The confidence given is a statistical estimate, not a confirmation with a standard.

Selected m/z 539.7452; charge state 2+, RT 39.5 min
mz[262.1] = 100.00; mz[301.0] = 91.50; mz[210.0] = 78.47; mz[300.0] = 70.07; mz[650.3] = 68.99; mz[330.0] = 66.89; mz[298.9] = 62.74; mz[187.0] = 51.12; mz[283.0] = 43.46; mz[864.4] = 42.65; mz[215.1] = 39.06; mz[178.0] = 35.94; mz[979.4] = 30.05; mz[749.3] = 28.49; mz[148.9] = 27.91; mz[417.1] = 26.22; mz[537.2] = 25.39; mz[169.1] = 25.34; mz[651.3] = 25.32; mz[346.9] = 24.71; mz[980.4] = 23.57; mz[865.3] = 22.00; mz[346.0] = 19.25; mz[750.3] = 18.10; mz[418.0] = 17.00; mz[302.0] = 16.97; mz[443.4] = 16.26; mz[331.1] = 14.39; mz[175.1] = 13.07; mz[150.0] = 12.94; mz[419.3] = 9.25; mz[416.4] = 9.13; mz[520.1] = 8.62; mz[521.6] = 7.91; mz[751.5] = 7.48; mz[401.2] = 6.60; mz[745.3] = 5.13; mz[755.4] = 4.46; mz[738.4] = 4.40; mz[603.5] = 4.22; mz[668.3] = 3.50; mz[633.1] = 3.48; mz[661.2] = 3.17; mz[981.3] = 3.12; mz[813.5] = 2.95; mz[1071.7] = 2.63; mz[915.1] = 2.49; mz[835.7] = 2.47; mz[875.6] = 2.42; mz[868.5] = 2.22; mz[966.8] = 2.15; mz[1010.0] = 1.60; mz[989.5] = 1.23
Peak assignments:
ion	m/z
y1	175.1
y2	262.1
y4	537.2
y5	650.3
y6	749.3
y7	864.4
y8	979.4
b2	215.1
b3	330.0
y4-NH3	520.1
a2	187.0
a4	401.2
y5 M+1	651.3
y6 M+1	750.3
y7 M+1	865.3
y8 M+1	980.4
Best hit: VDDVIC[+57.0215]DSR - near certain
Chemical formula: C42H71N13O18S | Calculated mass: 1077.4761 Da | Intensity explained: 46% | Cleavages seen: 7 of 8 | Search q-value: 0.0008 | Protein match: Laminin subunit beta-1b precursor (lamb1b, F1REL9) | Residues: 182-190 | Species: Danio rerio | Order not fixed by the main ion series: C6-D7

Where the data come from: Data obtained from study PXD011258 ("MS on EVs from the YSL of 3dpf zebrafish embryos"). This sample is of Danio rerio origin. Peptides were generated by digestion with trypsin. Instrument: LTQ Orbitrap; fragmentation: HCD. Fragment masses are of low resolution, good to about 0.5 m/z.